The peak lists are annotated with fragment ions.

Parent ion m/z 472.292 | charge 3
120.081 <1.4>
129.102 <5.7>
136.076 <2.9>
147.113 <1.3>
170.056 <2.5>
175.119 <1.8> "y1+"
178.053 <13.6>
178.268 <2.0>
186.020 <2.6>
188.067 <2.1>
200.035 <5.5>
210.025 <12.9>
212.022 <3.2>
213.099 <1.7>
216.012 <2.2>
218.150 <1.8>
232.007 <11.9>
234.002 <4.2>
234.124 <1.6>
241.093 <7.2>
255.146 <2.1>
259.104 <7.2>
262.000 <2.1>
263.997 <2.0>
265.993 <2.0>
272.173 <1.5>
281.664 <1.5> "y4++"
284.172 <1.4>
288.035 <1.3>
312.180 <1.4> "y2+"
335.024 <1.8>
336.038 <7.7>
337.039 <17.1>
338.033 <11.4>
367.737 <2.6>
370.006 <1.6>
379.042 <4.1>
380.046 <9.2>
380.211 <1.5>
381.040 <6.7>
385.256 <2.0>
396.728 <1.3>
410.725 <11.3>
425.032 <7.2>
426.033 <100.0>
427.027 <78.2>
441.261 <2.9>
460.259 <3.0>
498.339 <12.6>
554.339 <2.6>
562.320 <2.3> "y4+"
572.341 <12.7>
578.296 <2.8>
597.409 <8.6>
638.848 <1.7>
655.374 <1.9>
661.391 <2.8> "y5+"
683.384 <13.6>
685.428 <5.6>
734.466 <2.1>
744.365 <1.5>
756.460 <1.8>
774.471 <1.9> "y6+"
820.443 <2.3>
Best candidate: KTIAQVLVHLHR
Conf.: probable
Modified residues: none | Elemental formula: C64H111N21O15 | Calculated monoisotopic mass: 1413.8569 Da | Bonds covered: 5 of 11 | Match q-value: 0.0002
Likely also present: RVNAIEHVIIPR [z=3] - y2+ = 272.173, y3+ = 385.256, y4+ = 498.339, b5+ = 554.339, y5+ = 597.409, b6+ = 683.384, y6+ = 734.466, b7+ = 820.443

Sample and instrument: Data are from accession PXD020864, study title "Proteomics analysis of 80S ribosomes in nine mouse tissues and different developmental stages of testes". The sample derives from Mus musculus. The sample: material: brain; time: adult; extract: 80S ribosome (monosome) proteins. Digested with trypsin. Spectra were recorded on Orbitrap Fusion Lumos using HCD fragmentation.